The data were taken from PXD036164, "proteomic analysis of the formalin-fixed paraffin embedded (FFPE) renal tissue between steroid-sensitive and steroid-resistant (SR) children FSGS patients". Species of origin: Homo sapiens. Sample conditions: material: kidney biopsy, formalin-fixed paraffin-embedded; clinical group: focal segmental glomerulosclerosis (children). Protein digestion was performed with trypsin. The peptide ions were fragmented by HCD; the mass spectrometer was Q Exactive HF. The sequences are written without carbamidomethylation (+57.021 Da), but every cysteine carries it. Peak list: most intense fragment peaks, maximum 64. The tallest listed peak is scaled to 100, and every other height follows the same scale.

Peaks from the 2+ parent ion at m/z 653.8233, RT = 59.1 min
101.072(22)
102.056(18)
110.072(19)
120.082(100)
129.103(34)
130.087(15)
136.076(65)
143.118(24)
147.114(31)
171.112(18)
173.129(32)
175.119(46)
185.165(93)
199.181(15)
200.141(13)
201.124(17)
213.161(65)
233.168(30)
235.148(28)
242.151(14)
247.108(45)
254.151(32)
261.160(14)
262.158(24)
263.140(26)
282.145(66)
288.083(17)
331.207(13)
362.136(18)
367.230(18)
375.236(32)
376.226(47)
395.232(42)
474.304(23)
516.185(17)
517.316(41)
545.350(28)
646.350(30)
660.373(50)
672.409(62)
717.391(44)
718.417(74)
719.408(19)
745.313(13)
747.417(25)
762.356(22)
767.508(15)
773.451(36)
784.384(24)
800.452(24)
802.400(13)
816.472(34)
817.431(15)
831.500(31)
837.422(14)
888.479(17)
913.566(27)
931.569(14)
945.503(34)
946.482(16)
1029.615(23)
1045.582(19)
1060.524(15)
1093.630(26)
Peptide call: (fo)-FADGDLDAVLSR
Posterior probability: 0.85
Mods: formylation on the N-terminus; Chemical formula: C56H87N15O21; Monoisotopic mass: 1305.6201 Da; Share of listed intensity explained: 22%; Bond coverage: 8 of 11; From protein: Cytosolic 10-formyltetrahydrofolate dehydrogenase (ALDH1L1, O75891); Protein's organism: Homo sapiens; Observed mass: 1305.632 Da; Stretches of unproven order: F1-A2, D7-A8, L10-S11
Assigned peaks: 120.082: imm. F; 660.373: y6+; 175.119: y1+; 247.108: b2+; 773.451: y7+; 945.503: y9+; 375.236: y3+; 474.304: y4+; 362.136: b3+; 888.479: y8+; 288.083: int. DGD; 1060.524: y10+